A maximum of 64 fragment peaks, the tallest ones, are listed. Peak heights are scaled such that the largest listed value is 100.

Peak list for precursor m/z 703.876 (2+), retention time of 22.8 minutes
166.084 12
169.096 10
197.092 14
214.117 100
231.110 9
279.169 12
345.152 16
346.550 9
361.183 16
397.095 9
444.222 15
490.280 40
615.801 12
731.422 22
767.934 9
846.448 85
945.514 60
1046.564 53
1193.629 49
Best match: VNFTVDQIRAIM
Conf.: 99%
Molecular formula: C62H103N17O18S; Theoretical neutral mass: 1405.7388 Da; Explained intensity: 82%; Backbone bonds with an ion: 6 of 11; Source protein: Elongation factor 2 (Eef2, P58252); Organism: Mus musculus; Measured neutral mass: 1405.737 Da; Specificity: one end was not made by the enzyme
Labelled peaks:
197.09,b2-NH3
214.12,b2
361.18,b3
444.22,b4-H2O
490.28,y4
731.42,y6
846.45,y7
945.51,y8
1046.56,y9
1193.63,y10

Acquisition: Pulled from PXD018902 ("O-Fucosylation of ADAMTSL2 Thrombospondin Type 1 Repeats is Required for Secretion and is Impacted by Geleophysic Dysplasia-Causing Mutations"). Sample organism: Mus musculus. The protease here was chymotrypsin. The instrument was Q Exactive, and the fragmentation method was HCD.